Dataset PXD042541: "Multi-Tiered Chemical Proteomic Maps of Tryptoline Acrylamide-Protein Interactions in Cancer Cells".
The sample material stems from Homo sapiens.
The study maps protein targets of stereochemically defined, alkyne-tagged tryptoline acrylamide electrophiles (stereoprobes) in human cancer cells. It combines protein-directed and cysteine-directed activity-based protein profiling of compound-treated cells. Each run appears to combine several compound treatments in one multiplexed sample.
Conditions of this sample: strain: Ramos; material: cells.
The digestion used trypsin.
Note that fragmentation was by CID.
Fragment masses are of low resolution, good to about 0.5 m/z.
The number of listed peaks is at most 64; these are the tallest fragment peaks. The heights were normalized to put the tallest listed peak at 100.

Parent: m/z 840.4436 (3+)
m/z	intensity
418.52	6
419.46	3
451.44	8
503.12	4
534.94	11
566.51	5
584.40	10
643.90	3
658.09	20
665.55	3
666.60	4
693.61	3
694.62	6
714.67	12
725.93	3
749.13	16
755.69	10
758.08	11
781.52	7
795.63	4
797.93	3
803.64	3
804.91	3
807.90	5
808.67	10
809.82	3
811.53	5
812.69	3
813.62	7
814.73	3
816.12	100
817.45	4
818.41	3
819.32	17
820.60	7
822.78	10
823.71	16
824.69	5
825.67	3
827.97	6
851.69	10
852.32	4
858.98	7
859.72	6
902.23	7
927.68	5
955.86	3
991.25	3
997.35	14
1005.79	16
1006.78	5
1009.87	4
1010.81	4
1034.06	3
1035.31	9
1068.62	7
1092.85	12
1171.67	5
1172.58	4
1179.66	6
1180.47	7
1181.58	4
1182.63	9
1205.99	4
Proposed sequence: [TMTpro]-M[Oxidation]STYHQVFLSPNEDVK[TMTpro]
Confidence: 99%
Mods: a TMTpro tag on the N-terminus, oxidation on M1 and a TMTpro tag on K16
Error: +2.6 ppm
Bond coverage: 9 of 15
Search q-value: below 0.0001
Protein: WD repeat- and FYVE domain-containing protein 4 (WDFY4, Q6ZS81)
Observed mass: 2518.309 Da
Order not fixed by the main ion series: M1-S2, T3-Y4, H5-Q6, P11-E13, D14-V15
Peak assignments:
- y1, 451.44
- y3, 665.55
- y6, 1005.79
- y7, 1092.85
- y14++, 991.25
- b4, 803.64
- b6, 1068.62
- b6++, 534.94
- b7++, 584.40
- b8++, 658.09
- b9++, 714.67
- b10++, 758.08
- b15++, 1035.31
- b10-H2O++, 749.13
- y6 13C, 1006.78